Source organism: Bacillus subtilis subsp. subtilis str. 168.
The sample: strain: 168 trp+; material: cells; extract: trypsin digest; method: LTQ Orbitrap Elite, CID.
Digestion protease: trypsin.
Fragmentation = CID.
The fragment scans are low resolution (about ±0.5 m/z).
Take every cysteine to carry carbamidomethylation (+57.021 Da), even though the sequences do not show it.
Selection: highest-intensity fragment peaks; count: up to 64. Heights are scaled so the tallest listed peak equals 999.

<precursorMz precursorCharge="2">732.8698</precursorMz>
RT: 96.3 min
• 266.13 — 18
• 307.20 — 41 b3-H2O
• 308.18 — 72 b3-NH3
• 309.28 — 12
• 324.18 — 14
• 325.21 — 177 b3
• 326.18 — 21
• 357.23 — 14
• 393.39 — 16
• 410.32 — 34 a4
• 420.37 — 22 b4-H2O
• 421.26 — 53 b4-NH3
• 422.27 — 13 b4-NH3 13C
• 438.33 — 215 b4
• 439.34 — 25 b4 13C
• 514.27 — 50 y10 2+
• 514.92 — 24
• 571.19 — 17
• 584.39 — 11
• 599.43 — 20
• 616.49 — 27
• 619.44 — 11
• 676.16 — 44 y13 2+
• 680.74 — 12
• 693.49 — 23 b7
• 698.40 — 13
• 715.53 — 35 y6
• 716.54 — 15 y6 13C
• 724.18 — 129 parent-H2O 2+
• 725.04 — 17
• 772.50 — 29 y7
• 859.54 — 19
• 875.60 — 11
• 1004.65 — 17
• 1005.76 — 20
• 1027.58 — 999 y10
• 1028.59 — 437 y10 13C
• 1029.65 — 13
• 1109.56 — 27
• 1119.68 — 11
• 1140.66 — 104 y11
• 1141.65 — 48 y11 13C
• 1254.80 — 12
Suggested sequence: NPIIPASGCFGFGK
Confidence in the match: very likely
Molecular formula: C67H101N17O18S
Mass error: +1.3 ppm
Matched intensity: 87%
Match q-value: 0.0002
Species: Bacillus subtilis
Neutral mass: 1463.725 Da